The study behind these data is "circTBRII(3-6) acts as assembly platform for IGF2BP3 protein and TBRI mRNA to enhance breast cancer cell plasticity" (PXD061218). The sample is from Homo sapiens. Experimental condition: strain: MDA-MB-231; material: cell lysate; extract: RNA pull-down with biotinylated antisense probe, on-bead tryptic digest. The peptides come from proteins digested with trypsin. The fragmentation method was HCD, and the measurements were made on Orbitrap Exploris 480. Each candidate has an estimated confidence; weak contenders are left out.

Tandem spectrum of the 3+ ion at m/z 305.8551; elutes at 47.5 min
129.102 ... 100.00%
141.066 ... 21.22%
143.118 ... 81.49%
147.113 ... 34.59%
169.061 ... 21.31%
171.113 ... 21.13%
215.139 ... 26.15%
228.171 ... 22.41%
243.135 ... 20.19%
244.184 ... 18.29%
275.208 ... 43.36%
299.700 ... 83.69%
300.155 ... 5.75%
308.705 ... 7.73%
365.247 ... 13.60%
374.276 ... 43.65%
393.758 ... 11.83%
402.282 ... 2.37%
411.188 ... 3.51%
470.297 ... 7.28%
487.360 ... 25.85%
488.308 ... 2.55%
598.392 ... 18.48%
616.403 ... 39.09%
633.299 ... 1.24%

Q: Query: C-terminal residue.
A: K, that is, lysine.

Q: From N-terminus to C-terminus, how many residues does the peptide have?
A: Length: 8 residues.

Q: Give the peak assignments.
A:
ion	m/z
y1	147.113
y2	275.208
y4	487.360
y4^2	244.184
y5	616.403
y5^2	308.705
y7^2	393.758
b3	300.155
y1-H2O	129.102
y5-H2O	598.392
y5-H2O^2	299.700
b4-H2O	411.188
internal AV-CO	143.118
internal AV	171.113
internal EVLK	470.297

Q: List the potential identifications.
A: EAVEVLKK 98%

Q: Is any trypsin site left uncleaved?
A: It contains 1, located after K7.

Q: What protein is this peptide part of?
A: Tetratricopeptide repeat protein 6 (TTC6, Q86TZ1), residues 75 to 82.